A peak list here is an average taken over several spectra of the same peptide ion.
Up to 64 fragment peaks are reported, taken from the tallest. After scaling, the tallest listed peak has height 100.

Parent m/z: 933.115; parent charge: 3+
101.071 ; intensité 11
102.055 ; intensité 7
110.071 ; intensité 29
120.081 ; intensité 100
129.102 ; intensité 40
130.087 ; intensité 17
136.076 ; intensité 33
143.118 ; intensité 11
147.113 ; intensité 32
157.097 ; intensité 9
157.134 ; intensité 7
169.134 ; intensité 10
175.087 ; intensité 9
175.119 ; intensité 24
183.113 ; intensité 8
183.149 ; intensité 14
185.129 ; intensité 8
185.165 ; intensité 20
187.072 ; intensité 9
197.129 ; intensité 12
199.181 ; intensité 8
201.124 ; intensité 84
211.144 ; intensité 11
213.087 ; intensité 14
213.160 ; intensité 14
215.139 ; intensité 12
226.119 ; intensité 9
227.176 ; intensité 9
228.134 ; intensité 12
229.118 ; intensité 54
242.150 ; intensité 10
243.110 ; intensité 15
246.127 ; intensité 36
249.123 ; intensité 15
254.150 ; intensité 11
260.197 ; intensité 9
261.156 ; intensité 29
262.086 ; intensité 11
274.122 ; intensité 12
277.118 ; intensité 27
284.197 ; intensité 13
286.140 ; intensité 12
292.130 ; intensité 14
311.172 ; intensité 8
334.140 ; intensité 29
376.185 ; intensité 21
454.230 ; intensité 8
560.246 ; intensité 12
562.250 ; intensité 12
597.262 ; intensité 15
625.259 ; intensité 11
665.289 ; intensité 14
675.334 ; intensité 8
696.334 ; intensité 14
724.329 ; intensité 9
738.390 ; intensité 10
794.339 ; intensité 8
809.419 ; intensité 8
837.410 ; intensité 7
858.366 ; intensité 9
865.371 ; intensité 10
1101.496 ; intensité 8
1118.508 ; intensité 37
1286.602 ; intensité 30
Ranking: {"DLFEGLLVSDLDGHPAPGVAES(ox)WDNK": "90%"}
Modified residues: oxidation on S22; Formula: C124H185N31O43; Calculated monoisotopic mass: 2796.3243 Da; Matched intensity: 65%; Bond coverage: 11 of 25; Source protein: Periplasmic oligopeptide-binding protein OppA (oppA, P23843); Position in protein: 68-93; Residues the ladder does not order: D1-L2, E4-G5, L7-H14, P15-A16, P17-V19, S22-D24
Assigned peaks: 147.113 y1 | 261.156 y2 | 665.289 y5 | 794.339 y6 | 865.371 y7 | 1118.508 y10 | 1286.602 y12 | 229.118 b2 | 376.185 b3 | 562.250 b5 | 675.334 b6 | 129.102 y1-H2O | 130.087 y1-NH3 | 1101.496 y10-NH3 | 201.124 a2 | 157.097 internal-GV | 185.165 internal-LV-CO | 187.072 internal-EG | 199.181 internal-LL-CO | 213.160 internal-LV | 226.119 internal-APG | 227.176 internal-LL | 228.134 internal-GVA | 249.123 internal-FE-CO | 254.150 internal-PGV | 277.118 internal-FE | 284.197 internal-GLL | 286.140 internal-LDG | 334.140 internal-FEG | 454.230 internal-PGVAE | 102.055 Imm-E | 110.071 Imm-H | 120.081 Imm-F

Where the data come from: The sample is from Escherichia coli. Ions fragmented via HCD.